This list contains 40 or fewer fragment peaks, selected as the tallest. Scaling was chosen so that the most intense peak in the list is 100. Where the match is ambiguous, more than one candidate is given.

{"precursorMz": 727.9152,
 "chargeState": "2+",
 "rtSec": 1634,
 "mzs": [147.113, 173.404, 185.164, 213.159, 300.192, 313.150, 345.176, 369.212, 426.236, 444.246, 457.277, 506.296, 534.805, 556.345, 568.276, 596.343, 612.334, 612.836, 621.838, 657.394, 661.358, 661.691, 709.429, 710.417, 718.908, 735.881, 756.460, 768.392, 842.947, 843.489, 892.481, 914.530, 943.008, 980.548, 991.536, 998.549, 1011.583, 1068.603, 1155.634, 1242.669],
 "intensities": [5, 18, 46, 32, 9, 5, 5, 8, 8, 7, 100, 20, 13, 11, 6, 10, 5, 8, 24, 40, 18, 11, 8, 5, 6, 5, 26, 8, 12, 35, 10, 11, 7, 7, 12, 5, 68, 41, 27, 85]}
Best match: LVSSGPASVTVPNVK
Confidence: 0.99
PTMs: none; Calculated mass: 1453.8140 Da; Matched intensity: 83%; From protein: non-specific serine/threonine protein kinase (pknB1, A0A0D8FTE6); Location: 431-445; Protein's organism: Ferrimicrobium acidiphilum; Peptide ends: one end was not made by the enzyme; Order not fixed by the main ion series: L1-V2, P12-V14
What each peak is:
ion	m/z
y4	457.28
y13	1242.67
y10	1011.58
a2	185.16
y11	1068.60
y6	657.39
y8	843.49
b2	213.16
y12	1155.63
y7	756.46
y13^2	621.84
y10^2	506.30
y11^2	534.81
y5	556.35
y9	914.53
b3	300.19
b5-H2O	426.24
b4-H2O	369.21
y13-H2O^2	612.84
b11-H2O	980.55
b5	444.25
p-H2O^2	718.91
b11	998.55
int. SGPA	313.15
y1	147.11
b7	612.33

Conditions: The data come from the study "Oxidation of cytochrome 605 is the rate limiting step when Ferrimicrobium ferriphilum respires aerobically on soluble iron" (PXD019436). Species: Ferrimicrobium acidiphilum DSM 19497. Recorded for this sample: strain: DSM 19497; material: cells. Protease used: trypsin. The instrument in this experiment was Orbitrap Fusion; ions were fragmented by HCD.